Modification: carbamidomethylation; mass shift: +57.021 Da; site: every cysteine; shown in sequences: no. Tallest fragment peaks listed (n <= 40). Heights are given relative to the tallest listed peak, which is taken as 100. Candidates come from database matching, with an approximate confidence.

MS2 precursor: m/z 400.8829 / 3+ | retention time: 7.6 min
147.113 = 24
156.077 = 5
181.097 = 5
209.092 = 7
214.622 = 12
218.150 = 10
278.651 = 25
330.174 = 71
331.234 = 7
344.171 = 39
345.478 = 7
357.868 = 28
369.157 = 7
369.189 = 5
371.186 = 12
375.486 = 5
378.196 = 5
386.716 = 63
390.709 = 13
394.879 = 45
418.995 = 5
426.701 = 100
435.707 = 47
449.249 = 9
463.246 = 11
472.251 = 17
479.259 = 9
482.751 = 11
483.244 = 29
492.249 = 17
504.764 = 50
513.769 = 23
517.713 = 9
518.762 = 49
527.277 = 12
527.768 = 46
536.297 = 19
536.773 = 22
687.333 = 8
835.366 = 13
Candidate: EPSRERDIAK (prob. 99%)
Modifications: none
Molecular formula: C49H85N17O18
Theoretical neutral mass: 1199.6258 Da
Precursor mass error: +0.8 ppm
Source protein: THO complex subunit 2 (THOC2, Q8NI27)
Measured neutral mass: 1199.627 Da
Residues whose order the peaks leave open: P2-R6
Peak assignments:
m/z 147.113: y(1)
m/z 209.092: b(2)-H2O
m/z 218.150: y(2)
m/z 331.234: y(3)
m/z 357.868: y(9)+++
m/z 369.189: b(6)-H2O++
m/z 378.196: b(6)++
m/z 394.879: p-H2O+++
m/z 426.701: b(7)-H2O++
m/z 435.707: b(7)++
m/z 479.259: y(8)-NH3++
m/z 483.244: b(8)-H2O++
m/z 492.249: b(8)++
m/z 518.762: b(9)-H2O++
m/z 527.768: b(9)++
m/z 536.297: y(9)++

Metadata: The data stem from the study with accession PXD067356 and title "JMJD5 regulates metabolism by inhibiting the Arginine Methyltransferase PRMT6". Species in the dataset: Homo sapiens and Mus musculus. Recorded for this sample: genotype: JMJD5 catalytically dead mutant. The protein sample was treated with trypsin for digestion. Tandem mass spectra were obtained on Orbitrap Fusion Lumos by means of HCD fragmentation.